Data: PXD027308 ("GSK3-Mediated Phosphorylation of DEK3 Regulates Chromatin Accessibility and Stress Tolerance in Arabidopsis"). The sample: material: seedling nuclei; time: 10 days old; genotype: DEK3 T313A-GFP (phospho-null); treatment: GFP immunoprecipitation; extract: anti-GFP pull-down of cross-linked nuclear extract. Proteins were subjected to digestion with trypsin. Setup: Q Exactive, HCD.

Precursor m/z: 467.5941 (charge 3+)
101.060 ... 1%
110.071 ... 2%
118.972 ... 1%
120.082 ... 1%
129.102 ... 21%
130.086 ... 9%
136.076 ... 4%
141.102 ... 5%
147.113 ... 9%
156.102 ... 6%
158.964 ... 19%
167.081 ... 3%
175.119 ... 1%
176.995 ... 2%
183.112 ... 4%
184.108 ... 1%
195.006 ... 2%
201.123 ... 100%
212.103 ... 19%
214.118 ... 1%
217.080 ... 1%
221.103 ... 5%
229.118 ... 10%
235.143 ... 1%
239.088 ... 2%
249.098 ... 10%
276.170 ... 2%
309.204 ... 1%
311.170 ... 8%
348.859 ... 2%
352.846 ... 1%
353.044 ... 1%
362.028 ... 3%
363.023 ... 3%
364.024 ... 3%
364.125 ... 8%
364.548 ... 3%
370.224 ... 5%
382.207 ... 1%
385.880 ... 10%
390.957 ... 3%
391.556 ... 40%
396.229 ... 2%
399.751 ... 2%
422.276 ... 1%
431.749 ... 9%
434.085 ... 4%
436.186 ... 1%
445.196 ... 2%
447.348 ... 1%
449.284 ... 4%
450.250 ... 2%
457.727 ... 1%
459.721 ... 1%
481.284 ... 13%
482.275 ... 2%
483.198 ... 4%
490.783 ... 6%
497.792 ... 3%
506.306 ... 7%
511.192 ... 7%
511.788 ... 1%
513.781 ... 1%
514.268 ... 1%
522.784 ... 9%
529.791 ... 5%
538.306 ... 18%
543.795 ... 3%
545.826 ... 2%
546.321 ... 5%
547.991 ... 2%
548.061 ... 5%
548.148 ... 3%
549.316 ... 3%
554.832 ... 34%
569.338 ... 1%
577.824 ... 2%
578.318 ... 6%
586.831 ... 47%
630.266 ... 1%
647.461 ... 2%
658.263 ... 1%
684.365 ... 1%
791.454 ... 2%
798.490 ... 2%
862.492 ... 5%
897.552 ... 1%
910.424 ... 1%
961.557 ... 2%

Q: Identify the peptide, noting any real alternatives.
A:
- DIPNVANKVM[Oxidation]RK (99%)

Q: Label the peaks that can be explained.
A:
129.102,y1-H2O+
130.086,y1-NH3+
147.113,y1+
184.108,int(PN-CO)
201.123,a2+
212.103,int(PN)
214.118,int(NV)
229.118,b2+
311.170,int(PNV)
382.207,int(PNVA)
391.556,y10+++
396.229,y6++
399.751,y7-CH4SO++
431.749,y7++
449.284,y8-CH4SO++
450.250,y3+
481.284,y8++
506.306,y9-CH4SO++
529.791,y9-NH3++
538.306,y9++
549.316,y4+
554.832,y10-CH4SO++
578.318,y10-NH3++
586.831,y10++
791.454,y6+
798.490,y7-CH4SO+
862.492,y7+
961.557,y8+